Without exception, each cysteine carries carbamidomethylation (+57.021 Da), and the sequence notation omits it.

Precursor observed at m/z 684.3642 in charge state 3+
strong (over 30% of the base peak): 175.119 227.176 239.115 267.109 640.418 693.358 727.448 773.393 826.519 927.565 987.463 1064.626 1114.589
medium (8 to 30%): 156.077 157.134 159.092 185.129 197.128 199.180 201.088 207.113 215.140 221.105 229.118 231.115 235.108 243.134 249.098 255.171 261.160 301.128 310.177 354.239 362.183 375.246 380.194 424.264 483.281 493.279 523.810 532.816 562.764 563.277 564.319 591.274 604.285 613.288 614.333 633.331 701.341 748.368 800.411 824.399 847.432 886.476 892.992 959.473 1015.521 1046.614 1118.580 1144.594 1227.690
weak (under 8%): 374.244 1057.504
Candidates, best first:
- HELLAEMYHTVSPALIAR: high, 99%
Mods: none | Molecular formula: C92H147N25O26S | Mass error: +1.8 ppm | Bonds covered: 12 of 17 | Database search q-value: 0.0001 | Stretches of unproven order: H1-E2, P13-A17
Fragment matches: internal LA-CO = 157.13, y1 = 175.12, internal LA = 185.13, internal LL-CO = 199.18, internal AE = 201.09, internal EL-CO = 215.14, internal LL = 227.18, a2 = 239.12, internal EL = 243.13, b2-H2O = 249.10, b2 = 267.11, internal YH = 301.13, b3-H2O = 362.18, b3 = 380.19, b4 = 493.28, y10-H2O 2+ = 523.81, y10 2+ = 532.82, b9 2+ = 562.76, b5 = 564.32, b10-H2O 2+ = 604.29, b10 2+ = 613.29, y6 = 640.42, b6 = 693.36, y7 = 727.45, b7 = 824.40, y8 = 826.52, y16 2+ = 892.99, y9 = 927.57, a8 = 959.47, b8 = 987.46, y10-H2O = 1046.61, y10 = 1064.63, y11 = 1227.69

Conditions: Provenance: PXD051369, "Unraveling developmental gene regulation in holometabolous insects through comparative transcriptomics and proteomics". Taxonomy: Bombyx mori. Enzyme: trypsin. Instrument: Orbitrap Exploris 480 (fragmentation by HCD).